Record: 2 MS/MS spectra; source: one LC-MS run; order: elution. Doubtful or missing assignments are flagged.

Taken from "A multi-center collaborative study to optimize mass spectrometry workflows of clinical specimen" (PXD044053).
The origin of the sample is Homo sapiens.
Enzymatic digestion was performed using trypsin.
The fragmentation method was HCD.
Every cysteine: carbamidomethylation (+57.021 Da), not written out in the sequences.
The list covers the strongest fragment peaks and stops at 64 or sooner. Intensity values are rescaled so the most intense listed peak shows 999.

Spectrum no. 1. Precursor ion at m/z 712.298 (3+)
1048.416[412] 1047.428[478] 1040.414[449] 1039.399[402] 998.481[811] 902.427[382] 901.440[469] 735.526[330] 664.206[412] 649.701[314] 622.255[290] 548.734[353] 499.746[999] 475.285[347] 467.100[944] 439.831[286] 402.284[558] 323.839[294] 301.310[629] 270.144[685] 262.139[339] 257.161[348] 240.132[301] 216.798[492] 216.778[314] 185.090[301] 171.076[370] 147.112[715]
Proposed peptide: unknown

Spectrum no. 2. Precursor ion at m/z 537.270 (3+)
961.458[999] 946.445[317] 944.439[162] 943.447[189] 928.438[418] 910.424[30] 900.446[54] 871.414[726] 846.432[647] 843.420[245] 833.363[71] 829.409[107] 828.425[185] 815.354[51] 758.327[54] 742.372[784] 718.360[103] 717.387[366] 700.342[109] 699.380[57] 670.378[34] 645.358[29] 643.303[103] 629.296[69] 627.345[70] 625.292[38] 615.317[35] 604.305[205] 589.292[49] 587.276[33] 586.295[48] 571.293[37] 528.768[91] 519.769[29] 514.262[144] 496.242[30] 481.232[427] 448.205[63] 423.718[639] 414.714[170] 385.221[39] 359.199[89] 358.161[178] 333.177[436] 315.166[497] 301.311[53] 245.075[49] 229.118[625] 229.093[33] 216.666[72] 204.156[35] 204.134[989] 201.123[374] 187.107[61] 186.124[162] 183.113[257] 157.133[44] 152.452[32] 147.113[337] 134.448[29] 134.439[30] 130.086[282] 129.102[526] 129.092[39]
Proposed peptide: unassigned
A peptide near this m/z would explain some peaks: LDELRDEGK, charge 2, m/z 537.78; its peaks: y1 147.113, y2 204.134, b2 229.118, y3 333.177, b3 358.161, y4 448.205, y5 604.305, b5 627.345, y6 717.387, b6 742.372, y7 846.432, b7 871.414, b8 928.438, y8 961.458